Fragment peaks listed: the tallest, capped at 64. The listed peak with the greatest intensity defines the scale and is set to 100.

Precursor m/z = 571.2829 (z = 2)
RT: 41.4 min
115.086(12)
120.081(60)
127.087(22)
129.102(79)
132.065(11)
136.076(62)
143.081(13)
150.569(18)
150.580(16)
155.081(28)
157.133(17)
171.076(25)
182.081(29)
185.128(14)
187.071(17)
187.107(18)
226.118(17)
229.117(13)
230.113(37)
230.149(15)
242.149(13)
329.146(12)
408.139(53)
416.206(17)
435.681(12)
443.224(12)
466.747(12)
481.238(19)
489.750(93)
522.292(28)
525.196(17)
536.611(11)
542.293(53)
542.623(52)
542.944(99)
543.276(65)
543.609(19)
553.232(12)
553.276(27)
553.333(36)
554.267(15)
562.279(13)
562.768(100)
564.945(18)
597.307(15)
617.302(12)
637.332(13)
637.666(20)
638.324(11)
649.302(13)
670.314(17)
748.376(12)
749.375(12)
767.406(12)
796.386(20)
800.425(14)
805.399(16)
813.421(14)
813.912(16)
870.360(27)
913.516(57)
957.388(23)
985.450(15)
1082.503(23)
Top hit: RMQPRGSFY (fairly high, 95%)
Modified residues: none | Calculated monoisotopic mass: 1140.5498 Da | Protein: Ankyrin repeat and KH domain-containing protein 1 (ANKHD1, Q8IWZ3) | Organism: Homo sapiens | Observed mass: 1140.551 Da | Order not shown by the fragments: M2-Q3, P4-S7
What each peak is:
120.081  Imm-F
136.076  Imm-Y
182.081  y1
329.146  y2
416.206  b3
562.279  prec-H2O(2+)
562.768  prec-NH3(2+)
796.386  b7-NH3
813.421  b7
985.450  y8

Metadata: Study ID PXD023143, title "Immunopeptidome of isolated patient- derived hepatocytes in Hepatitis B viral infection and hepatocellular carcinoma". Derived from Homo sapiens. Experimental condition: extract: HLA-I bound peptides (immunoprecipitation). Data were acquired on peptides that had not been treated with a protease. Run on Orbitrap Fusion Lumos, fragmented with HCD.